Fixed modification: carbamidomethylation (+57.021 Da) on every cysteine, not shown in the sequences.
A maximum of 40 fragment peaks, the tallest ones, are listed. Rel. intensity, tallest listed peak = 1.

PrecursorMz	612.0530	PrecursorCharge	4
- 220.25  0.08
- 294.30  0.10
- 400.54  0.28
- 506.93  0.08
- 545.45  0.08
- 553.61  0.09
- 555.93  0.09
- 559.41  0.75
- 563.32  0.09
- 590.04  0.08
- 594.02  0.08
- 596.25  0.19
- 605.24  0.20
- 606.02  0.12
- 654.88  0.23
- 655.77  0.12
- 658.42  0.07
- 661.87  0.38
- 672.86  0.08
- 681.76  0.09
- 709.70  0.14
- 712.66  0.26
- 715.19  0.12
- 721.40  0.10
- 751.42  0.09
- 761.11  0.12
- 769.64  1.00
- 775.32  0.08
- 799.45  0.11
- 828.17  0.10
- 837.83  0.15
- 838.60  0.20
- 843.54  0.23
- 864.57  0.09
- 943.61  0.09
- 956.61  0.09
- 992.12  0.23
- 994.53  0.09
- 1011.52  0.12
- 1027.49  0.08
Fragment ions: 545.45: y4, 658.42: y5, 843.54: y7, 956.61: y8, 506.93: y13+++, 828.17: y14++, 943.61: y17++, 992.12: y18++, 661.87: y18+++, 1027.49: b11, 837.83: b17++, 654.88: b14-H2O++, 715.19: y19+++ or b21+++
Proposed peptide: AGSSCPSGSHVADIYLANINKQR
ID confidence: very high
Lower-ranked matches: none close
PTMs: only the fixed ones; Theoretical neutral mass: 2444.1867 Da; Cleavages seen: 10 of 22; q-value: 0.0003; From protein: SLIT-ROBO Rho GTPase-activating protein 2 isoform X1 (SRGAP2, A0ABM5G6T8)

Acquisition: The sample analysed here came from Pogona vitticeps. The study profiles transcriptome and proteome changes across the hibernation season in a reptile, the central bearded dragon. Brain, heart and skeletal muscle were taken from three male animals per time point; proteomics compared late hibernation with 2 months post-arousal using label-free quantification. For digestion, trypsin was used. These spectra were measured on Orbitrap Fusion Lumos. The fragment scans are low resolution (about ±0.5 m/z).